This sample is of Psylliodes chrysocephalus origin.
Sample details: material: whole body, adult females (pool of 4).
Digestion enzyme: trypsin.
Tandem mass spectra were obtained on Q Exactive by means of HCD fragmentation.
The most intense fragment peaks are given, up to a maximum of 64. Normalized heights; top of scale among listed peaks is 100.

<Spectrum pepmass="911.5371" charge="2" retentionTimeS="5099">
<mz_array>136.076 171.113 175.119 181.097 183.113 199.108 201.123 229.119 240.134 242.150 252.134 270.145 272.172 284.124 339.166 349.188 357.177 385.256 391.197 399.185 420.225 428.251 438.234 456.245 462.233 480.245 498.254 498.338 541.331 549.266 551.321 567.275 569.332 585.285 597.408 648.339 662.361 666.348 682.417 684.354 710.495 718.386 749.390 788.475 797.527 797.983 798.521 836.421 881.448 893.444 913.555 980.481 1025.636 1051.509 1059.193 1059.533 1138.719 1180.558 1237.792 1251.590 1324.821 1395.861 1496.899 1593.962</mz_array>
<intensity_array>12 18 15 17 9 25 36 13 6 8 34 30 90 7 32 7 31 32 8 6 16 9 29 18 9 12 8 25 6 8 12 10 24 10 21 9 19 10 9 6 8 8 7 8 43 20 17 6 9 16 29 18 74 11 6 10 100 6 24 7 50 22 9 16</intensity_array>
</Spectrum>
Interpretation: EVPTASVLIDSIVLIPR
Match confidence: secure, 99%
Modified residues: none
Matched intensity: 68%
Backbone bonds with an ion: 14 of 16
Stretches of unproven order: E1-V2, I9-D10
Labelled peaks: 175.12 y1; 272.17 y2; 385.26 y3; 498.34 y4; 597.41 y5; 710.50 y6; 797.53 y7; 1025.64 y9; 1138.72 y10; 1237.79 y11; 1324.82 y12; 1395.86 y13; 1496.90 y14; 1593.96 y15; 229.12 b2; 498.25 b5; 585.29 b6; 684.35 b7; 788.48 y15-H2O++; 480.25 b5-H2O; 567.28 b6-H2O; 666.35 b7-H2O; 201.12 a2; 171.11 int(PT-CO); 181.10 int(PT-H2O); 199.11 int(PT); 252.13 int(PTA-H2O); 270.15 int(PTA); 357.18 int(PTAS); 456.25 int(PTASV); 569.33 int(PTASVL)